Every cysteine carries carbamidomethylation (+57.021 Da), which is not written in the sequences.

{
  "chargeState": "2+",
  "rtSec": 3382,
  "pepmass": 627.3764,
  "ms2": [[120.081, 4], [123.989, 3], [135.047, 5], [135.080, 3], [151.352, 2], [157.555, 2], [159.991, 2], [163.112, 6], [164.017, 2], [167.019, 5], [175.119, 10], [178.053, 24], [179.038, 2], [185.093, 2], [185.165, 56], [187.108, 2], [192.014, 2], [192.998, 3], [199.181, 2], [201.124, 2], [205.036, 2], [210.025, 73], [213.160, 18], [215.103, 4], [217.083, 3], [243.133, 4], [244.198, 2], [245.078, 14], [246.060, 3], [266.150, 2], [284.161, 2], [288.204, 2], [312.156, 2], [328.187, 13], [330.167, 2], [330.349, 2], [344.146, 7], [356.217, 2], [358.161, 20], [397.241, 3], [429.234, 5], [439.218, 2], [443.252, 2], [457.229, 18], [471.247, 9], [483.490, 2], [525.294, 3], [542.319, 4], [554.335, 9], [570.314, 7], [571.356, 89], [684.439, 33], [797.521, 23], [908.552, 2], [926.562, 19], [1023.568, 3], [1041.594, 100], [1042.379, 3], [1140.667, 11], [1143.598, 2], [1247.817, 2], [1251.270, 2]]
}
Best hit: IVDELIPSVLR [very high]
Molecular formula: C57H100N14O17
Monoisotopic mass: 1252.7391 Da
Precursor error: -0.7 ppm
Cleavages seen: 8 of 10
Measured neutral mass: 1252.738 Da
Order not fixed by the main ion series: P7-V9
Fragment ions:
- y1, 175.119
- PS internal, 185.093
- a2, 185.165
- SV internal, 187.108
- b2, 213.160
- VD internal, 215.103
- DE-CO internal, 217.083
- EL internal, 243.133
- DE internal, 245.078
- PSV-H2O internal, 266.150
- PSV internal, 284.161
- y2, 288.204
- b3, 328.187
- VDE internal, 344.146
- ELI internal, 356.217
- DEL internal, 358.161
- a4, 429.234
- b4-H2O, 439.218
- b4, 457.229
- DELI internal, 471.247
- a5, 542.319
- y5-NH3, 554.335
- b5, 570.314
- y5, 571.356
- y6, 684.439
- y7, 797.521
- y8-H2O, 908.552
- y8, 926.562
- y9, 1041.594
- y10, 1140.667

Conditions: The peptides come from proteins digested with trypsin. Instrument: Q Exactive (fragmentation by HCD).